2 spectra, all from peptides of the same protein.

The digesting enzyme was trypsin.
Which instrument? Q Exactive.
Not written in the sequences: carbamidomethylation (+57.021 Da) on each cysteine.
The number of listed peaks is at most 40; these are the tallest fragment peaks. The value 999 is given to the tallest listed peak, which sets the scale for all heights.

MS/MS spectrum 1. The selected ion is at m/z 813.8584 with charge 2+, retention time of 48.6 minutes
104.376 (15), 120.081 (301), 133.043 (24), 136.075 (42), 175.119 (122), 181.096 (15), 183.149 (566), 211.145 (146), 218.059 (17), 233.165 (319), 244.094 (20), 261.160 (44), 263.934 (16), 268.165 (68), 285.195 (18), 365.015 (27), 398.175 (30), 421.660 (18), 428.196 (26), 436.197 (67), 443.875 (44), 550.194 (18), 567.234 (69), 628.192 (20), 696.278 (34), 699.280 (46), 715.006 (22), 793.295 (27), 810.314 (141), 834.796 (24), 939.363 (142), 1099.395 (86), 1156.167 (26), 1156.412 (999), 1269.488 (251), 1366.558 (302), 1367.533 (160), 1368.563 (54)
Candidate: FIPLGCENEMTCR
Assignment confidence: very strong
Alternatives: none
Peaks accounted for:
104.376 15 n/a
120.081 301 Imm-F
133.043 24 Imm-C(cam)
136.075 42 n/a
175.119 122 y1
181.096 15 n/a
183.149 566 internal IP-CO
211.145 146 internal IP
218.059 17 internal GC
233.165 319 a2
244.094 20 internal EN
261.160 44 b2
263.934 16 n/a
268.165 68 internal PLG
285.195 18 n/a
365.015 27 n/a
398.175 30 n/a
421.660 18 n/a
428.196 26 internal PLGC
436.197 67 y3
443.875 44 n/a
550.194 18 y8++
567.234 69 y4
628.192 20 n/a
696.278 34 y5
699.280 46 n/a
715.006 22 n/a
793.295 27 y6-NH3
810.314 141 y6
834.796 24 n/a
939.363 142 y7
1099.395 86 y8
1156.167 26 n/a
1156.412 999 y9
1269.488 251 y10
1366.558 302 y11
1367.533 160 n/a
1368.563 54 n/a

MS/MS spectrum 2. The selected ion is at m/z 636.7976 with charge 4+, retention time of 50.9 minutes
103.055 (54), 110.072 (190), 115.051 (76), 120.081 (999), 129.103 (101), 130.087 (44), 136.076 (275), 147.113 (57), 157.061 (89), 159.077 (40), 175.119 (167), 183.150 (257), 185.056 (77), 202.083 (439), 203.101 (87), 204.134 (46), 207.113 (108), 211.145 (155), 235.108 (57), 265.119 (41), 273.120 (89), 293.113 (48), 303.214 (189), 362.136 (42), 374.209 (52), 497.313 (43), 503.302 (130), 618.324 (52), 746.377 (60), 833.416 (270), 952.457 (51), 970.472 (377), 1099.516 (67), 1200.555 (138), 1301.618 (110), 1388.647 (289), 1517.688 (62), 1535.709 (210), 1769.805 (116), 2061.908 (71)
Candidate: SNAPLYESFFSTTEHSQDAEKR
Assignment confidence: very strong
Alternatives: none
Peaks accounted for:
103.055 54 n/a
110.072 190 Imm-H
115.051 76 n/a
120.081 999 Imm-F
129.103 101 n/a
130.087 44 n/a
136.076 275 Imm-Y
147.113 57 n/a
157.061 89 n/a
159.077 40 n/a
175.119 167 y1
183.150 257 internal PL-CO
185.056 77 b2-NH3
202.083 439 b2
203.101 87 n/a
204.134 46 n/a
207.113 108 internal SF-CO
211.145 155 internal PL
235.108 57 internal SF
265.119 41 internal YE-CO
273.120 89 b3
293.113 48 internal YE
303.214 189 y2
362.136 42 n/a
374.209 52 internal PLY
497.313 43 n/a
503.302 130 y4
618.324 52 y5
746.377 60 y6
833.416 270 y7
952.457 51 y8-H2O
970.472 377 y8
1099.516 67 y9
1200.555 138 y10
1301.618 110 y11
1388.647 289 y12
1517.688 62 y13-H2O
1535.709 210 y13
1769.805 116 y15
2061.908 71 y17

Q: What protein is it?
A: Phenylalanine--tRNA ligase beta subunit (pheT, A0A0B7GSH2, Treponema phagedenis).

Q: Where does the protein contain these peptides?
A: SNAPLYESFFSTTEHSQDAEKR (101-122), FIPLGCENEMTCR (199-211).

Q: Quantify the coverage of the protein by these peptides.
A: 6% coverage, from 35 of 593 residues.